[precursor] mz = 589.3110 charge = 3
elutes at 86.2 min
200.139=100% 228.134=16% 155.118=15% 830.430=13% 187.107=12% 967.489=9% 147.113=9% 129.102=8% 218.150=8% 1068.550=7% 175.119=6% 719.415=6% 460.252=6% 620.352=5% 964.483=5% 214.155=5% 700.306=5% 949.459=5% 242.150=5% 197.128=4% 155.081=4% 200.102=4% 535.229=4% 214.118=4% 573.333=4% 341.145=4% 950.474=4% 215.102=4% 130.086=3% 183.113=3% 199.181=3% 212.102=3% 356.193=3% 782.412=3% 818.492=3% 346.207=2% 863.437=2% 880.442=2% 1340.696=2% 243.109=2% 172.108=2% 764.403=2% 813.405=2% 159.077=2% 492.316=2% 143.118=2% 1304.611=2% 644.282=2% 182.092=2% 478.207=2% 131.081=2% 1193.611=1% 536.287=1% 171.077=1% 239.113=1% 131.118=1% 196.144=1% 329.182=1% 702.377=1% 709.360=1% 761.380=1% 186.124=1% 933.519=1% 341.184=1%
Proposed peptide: [Carbamidomethyl]-GLQASALTHQEINQAK
Estimated confidence: 0.70
Not ruled out: something unlisted 0.30
Observed mass: 1764.911 Da
Annotated peaks:
mz,ion
147.11,y1 +K
218.15,y2 +A
346.21,y3 +Q
460.25,y4 +N
573.33,y5 +I
702.38,y6 +E
830.43,y7 +Q
967.49,y8 +H
1068.55,y9 +T
228.13,b2 +[Carbamidomethyl]-GL
356.19,b3 +Q
1193.61,b11
129.10,y1-H2O
130.09,y1-NH3
329.18,y3-NH3
813.41,y7-NH3
950.47,y8-NH3
761.38,y14-NH3²⁺
782.41,b8-NH3
200.14,a2
131.08,AS-CO internal
159.08,AS internal
172.11,QA-CO internal
200.10,QA internal
214.16,LQ-CO internal
239.11,TH internal
242.15,LQ internal
243.11,NQ internal

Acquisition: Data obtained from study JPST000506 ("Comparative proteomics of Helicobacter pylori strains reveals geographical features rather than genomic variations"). The sample: organism: Helicobacter pylori. Digestion: trypsin.